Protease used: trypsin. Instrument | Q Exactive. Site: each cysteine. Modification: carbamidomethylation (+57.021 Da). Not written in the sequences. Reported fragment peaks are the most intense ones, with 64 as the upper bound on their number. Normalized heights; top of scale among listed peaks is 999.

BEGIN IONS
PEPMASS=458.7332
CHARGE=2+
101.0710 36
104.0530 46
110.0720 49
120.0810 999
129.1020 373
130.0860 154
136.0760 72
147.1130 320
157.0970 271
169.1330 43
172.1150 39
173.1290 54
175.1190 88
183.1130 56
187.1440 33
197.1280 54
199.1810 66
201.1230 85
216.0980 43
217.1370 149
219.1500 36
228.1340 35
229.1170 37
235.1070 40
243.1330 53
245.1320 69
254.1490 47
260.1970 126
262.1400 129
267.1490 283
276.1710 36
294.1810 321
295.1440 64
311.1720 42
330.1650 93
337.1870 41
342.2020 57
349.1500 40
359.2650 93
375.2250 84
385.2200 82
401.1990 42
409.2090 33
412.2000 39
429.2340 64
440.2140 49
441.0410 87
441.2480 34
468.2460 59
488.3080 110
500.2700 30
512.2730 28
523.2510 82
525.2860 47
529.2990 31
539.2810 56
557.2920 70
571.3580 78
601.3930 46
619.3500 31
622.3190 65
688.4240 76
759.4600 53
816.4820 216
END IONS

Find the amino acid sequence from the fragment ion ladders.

The precursor has m/z 458.7332 and charge 2+, which gives a neutral mass of 915.452 Da.

y series from the C-terminal end, starting value H2O + H+ (19.018):
y1 147.1130: +128.0952 = K
y2 294.1810: +147.0680 = F
y3 409.2090: +115.0280 = a mass that would fit D
y ion 523.2510: +114.0420 = a mass that would fit N, or G + G
y ion 622.3190: +99.0680 = V
The whole peptide (MH+) lies 294.14 above the last y ion, matching a mass that would fit F + F

From these steps alone: [gap 294.14]V[gap 114.0420][gap 115.0280]FK.

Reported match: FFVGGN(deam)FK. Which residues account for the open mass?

FF weighs 294.137, for the gap of 294.14.
GG weighs 114.043, for the gap of 114.0420.
N(deam) weighs 115.027, for the gap of 115.0280.
The peptide's calculated mass is 915.449 Da.

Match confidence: confident
Fragment assignments: [(120.0810, "Imm-F"), (129.1020, "y1-H2O"), (294.1810, "y2"), (147.1130, "y1"), (267.1490, "a2"), (130.0860, "y1-NH3"), (523.2510, "y5"), (622.3190, "y6"), (295.1440, "b2"), (276.1710, "y2-H2O"), (409.2090, "y3")]